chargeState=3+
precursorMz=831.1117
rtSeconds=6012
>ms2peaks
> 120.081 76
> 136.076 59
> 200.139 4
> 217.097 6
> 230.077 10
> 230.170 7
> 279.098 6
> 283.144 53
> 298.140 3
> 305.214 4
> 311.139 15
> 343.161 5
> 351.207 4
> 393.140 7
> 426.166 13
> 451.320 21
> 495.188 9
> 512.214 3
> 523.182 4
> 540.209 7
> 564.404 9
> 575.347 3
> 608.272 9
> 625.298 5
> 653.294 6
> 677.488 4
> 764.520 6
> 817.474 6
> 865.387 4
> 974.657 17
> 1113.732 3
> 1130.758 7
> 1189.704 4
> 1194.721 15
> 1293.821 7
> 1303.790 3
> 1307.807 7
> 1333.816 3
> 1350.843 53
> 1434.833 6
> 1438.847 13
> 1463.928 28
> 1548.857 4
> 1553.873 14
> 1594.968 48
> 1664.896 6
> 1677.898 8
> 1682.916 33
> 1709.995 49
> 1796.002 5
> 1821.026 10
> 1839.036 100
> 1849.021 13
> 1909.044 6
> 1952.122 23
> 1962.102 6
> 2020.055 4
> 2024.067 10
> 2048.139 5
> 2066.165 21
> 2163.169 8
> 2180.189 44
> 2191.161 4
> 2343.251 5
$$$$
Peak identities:
ion	m/z
y1	451.320
y2	564.404
y3	677.488
y4	764.520
y6	974.657
y7	1130.758
y8	1293.821
y9	1350.843
y10	1463.928
y11	1594.968
y12	1709.995
y13	1839.036
y14	1952.122
y15	2066.165
b2	311.139
b3	426.166
b4	540.209
b5	653.294
y7-NH3	1113.732
y9-NH3	1333.816
y13-H2O	1821.026
y15-H2O	2048.139
y16-H2O	2163.169
b4-NH3	523.182
a2	283.144
a4	512.214
a5	625.298
int(DN)	230.077
int(YD)	279.098
int(DNI)	343.161
int(YDN)	393.140
immonium F	120.081
immonium Y	136.076
tag ion	305.214
Shortlist:
* FYDNIEDMIGYRPLSLIK[+304.2071] (prob. 99%)
Monoisotopic mass: 2490.3153 Da | Matched intensity: 72% | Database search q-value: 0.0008 | Protein match: Sodium- and chloride-dependent GABA transporter 3 (Slc6a11, P31647) | Protein positions: 491-508 | Taxon: Rattus norvegicus | Neutral mass: 2490.313 Da | Residues the ladder does not order: F1-Y2, P13-L14

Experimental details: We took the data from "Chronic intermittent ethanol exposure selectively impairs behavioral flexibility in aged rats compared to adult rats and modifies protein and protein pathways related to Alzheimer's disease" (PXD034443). The sample material stems from Rattus norvegicus. Protease used: trypsin. The data come from Q Exactive HF.